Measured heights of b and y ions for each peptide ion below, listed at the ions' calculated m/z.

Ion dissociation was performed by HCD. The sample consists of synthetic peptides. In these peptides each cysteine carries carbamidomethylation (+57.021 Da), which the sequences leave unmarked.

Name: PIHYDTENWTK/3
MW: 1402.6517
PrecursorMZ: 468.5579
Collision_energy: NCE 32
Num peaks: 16
147.113 92 y1
211.144 11 b2
248.160 46 y2
313.650 100 b5^2
348.203 72 b3
434.240 41 y3
511.266 20 b4
548.283 46 y4
597.265 7 y9^2
626.293 37 b5
677.325 34 y5
727.341 20 b6
778.373 31 y6
856.384 7 b7
893.400 23 y7
970.427 10 b8

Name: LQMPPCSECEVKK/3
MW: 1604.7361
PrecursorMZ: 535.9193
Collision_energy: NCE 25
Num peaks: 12
147.113 3 y1
242.150 38 b2
373.190 4 b3
568.757 10 y9^2
617.284 85 y10^2
663.349 2 y5
682.804 100 y11^2
746.833 5 y12^2
792.392 1 y6
879.424 3 y7
1136.507 7 y9
1233.560 2 y10

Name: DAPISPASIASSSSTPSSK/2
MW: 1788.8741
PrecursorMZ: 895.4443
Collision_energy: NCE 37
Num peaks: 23
147.113 5 y1
187.071 8 b2
234.145 11 y2
284.124 53 b3
321.177 10 y3
397.208 10 b4
418.230 100 y4
484.240 9 b5
519.277 15 y5
606.309 14 y6
653.828 3 y14^2
693.341 19 y7
697.344 3 y15^2
780.373 20 y8
867.405 37 y9
938.443 57 y10
1051.527 13 y11
1138.559 21 y12
1209.596 11 y13
1271.611 2 b14
1306.649 51 y14
1393.681 21 y15
1506.765 2 y16

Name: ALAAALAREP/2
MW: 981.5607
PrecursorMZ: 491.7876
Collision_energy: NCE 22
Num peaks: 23
116.071 26 y1
185.128 76 b2
245.113 5 y2
256.166 73 b3
293.171 1 y5^2
327.203 53 b4
328.690 5 y6^2
364.208 3 y7^2
369.735 5 b8^2
398.240 51 b5
399.727 28 y8^2
401.214 28 y3
434.256 10 b9^2
456.269 6 y9^2
472.251 91 y4
511.324 28 b6
582.361 8 b7
585.336 86 y5
656.373 95 y6
727.410 68 y7
738.462 17 b8
798.447 100 y8
867.505 32 b9